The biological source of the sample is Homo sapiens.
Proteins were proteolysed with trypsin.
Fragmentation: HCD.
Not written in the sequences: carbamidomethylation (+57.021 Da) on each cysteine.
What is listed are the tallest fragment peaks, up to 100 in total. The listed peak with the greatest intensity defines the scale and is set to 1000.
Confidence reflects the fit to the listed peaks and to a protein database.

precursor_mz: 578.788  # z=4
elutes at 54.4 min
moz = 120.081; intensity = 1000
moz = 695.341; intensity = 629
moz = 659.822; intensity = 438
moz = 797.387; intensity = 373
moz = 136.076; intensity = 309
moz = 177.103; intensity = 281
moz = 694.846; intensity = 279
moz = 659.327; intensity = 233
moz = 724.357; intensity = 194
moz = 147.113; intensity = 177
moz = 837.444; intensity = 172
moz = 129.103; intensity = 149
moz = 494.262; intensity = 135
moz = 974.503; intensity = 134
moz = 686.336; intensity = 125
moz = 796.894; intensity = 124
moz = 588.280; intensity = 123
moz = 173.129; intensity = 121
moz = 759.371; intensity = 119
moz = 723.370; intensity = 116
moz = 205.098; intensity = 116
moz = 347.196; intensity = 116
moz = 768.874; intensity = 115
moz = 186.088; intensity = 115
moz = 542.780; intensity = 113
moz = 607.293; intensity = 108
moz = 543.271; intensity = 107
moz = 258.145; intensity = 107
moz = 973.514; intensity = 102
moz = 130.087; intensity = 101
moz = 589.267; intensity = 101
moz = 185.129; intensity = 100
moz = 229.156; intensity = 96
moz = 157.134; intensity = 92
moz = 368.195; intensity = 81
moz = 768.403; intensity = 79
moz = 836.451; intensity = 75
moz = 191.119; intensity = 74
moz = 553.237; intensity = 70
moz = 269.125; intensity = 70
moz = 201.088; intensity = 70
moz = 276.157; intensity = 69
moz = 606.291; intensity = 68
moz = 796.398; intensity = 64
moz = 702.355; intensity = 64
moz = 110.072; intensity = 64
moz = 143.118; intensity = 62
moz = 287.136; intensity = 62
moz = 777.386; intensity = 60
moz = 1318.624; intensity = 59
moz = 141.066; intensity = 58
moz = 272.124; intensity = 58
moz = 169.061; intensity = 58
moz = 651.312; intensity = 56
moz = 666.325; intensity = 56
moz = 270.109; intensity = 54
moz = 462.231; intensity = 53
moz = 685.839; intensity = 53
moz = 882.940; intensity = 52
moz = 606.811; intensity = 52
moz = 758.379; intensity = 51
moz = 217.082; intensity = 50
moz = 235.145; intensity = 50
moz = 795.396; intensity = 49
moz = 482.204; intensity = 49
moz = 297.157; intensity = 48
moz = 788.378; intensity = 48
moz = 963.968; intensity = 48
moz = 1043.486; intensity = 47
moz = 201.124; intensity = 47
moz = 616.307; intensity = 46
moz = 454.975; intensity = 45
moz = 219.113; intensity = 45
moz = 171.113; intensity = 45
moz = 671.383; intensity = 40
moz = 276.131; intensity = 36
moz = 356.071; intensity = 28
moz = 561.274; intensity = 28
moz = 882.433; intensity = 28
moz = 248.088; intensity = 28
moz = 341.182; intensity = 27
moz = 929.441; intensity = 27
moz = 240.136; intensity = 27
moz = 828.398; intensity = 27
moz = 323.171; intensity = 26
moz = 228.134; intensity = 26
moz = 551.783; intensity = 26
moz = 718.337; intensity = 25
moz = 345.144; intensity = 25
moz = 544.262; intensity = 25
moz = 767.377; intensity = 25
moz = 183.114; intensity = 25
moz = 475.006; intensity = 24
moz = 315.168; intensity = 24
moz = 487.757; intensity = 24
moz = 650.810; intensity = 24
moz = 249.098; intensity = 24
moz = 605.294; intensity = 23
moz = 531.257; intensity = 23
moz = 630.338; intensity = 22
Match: ANTVYGLGFASEQHLTQ(deam)FAEK
Assignment confidence: 90%
Lower-ranked matches: ANTVYGLGFASEQ(deam)HLTQFAEK [5%]
PTMs: deamidation on Q17
Intensity explained: 75%
Cleavages seen: 18 of 20
Protein match: Homer protein homolog 3 (HOMER3, Q9NSC5)
Measured neutral mass: 2311.123 Da
Matched peaks (first sequence): 110.072 imm H, 120.081 imm F, 129.103 y1-H2O, 130.087 y1-NH3, 136.076 imm Y, 143.118 internal GL-CO, 147.113 y1, 169.061 b2-NH3, 171.113 internal GL, 173.129 internal TV-CO, 177.103 internal GF-CO, 183.114 internal TV-H2O, 186.088 b2, 191.119 internal FA-CO, 201.088 internal AE, 201.124 internal TV, 205.098 internal GF, 217.082 internal SE, 219.113 internal FA, 228.134 internal GLG, 258.145 y2-H2O, 269.125 b3-H2O, 270.109 b3-NH3, 276.157 y2, 287.136 b3, 297.157 internal NTV-H2O, 315.168 internal NTV, 345.144 internal SEQ, 347.196 y3, 368.195 y9+++, 482.204 internal SEQH, 487.757 y8++, 494.262 y4, 531.257 b5-H2O, 542.780 y9-H2O++, 543.271 y9-NH3++, 551.783 y9++, 588.280 b6-H2O, 589.267 b6-NH3, 605.294 y5-H2O, 606.291 b6, 607.293 y10-H2O++, 616.307 y10++, 650.810 y11-H2O++, 651.312 y11-NH3++, 659.822 y11++, 686.336 y12-H2O++, 695.341 y12++, 702.355 b7-NH3, 724.357 y6, 758.379 b8-H2O, 759.371 b8-NH3, 768.874 y13++, 788.378 y14-H2O++, 797.387 y14++, 837.444 y7, 882.433 y16++, 882.940 y16++ iso1, 963.968 y17++, 974.503 y8, 1318.624 y11